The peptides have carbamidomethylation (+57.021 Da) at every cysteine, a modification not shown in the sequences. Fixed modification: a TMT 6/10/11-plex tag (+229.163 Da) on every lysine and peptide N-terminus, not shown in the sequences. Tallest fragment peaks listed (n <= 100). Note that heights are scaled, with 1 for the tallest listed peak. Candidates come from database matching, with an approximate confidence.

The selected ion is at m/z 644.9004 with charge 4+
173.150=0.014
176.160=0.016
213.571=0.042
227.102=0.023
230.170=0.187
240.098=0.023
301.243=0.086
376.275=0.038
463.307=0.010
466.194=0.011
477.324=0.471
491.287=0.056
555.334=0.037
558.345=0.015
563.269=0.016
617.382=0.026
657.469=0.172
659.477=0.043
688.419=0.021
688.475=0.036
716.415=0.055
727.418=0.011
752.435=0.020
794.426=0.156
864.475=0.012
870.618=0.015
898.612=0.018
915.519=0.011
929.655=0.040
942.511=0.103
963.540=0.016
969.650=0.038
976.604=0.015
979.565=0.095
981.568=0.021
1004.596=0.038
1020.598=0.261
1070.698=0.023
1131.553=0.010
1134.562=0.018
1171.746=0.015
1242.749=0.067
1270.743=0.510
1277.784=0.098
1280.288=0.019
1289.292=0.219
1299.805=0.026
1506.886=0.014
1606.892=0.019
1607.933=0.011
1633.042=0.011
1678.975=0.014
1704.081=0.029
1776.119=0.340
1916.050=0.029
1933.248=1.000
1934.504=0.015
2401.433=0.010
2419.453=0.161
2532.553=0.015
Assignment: TKPLATTQPAKTSTSK - 0.90
Elemental formula: C103[13C]16H206N24[15N]4O33
Calculated mass: 2575.5720 Da
Bonds covered: 9 of 15
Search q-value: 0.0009
Source protein: Microtubule-associated protein 4 (MAP4, P27816)
Location: 701-716
Protein's organism: Homo sapiens
Residues whose order the peaks leave open: T1-K2, P3-L4, P9-K11, T12-T14
Fragment assignments: 230.170 [tag ion], 1277.784 [y(8)], 969.650 [b(5)], 376.275 [y(1)], 688.475 [b(2)], 1299.805 [b(8)], 1070.698 [b(6)], 752.435 [y(5)], 898.612 [b(4)], 1171.746 [b(7)], 870.618 [a(4)], 1506.886 [y(10)], 1678.975 [y(12)], 1607.933 [y(11)], 463.307 [y(2)]

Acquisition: The sample derives from Homo sapiens. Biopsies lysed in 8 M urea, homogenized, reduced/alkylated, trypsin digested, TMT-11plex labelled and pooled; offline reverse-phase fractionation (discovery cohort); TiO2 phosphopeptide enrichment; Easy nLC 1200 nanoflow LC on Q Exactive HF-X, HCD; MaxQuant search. Sample conditions: material: esophageal biopsy; multiplexed: Barrett's esophagus, paired adjacent normal and non-Barrett's control biopsies. Protease for the digest: trypsin. Instrument used: Q Exactive HF-X. Processing: isotope clusters collapsed and converted to charge 1; other peaks left as measured.